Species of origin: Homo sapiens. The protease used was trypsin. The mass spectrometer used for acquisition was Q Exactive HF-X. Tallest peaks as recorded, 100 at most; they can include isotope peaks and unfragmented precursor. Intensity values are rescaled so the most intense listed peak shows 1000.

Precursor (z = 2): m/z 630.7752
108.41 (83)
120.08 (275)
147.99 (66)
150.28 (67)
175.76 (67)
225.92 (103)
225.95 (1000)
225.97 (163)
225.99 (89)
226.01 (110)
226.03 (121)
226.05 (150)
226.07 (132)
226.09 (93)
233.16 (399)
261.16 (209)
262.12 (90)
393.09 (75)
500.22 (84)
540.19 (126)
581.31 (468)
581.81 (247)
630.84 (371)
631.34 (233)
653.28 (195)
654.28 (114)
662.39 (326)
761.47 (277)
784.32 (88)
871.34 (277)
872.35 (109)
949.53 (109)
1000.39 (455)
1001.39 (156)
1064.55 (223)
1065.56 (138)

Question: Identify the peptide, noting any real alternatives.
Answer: LFESMLSEC(+45.99)R
Confidence: 0.99

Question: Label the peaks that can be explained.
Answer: 540.19 (y4), 653.28 (y5), 784.32 (y6), 871.34 (y7), 1000.39 (y8), 261.16 (b2), 233.16 (a2), 120.08 (Imm-F), 654.28 (y5 13C), 872.35 (y7 13C), 1001.39 (y8 13C)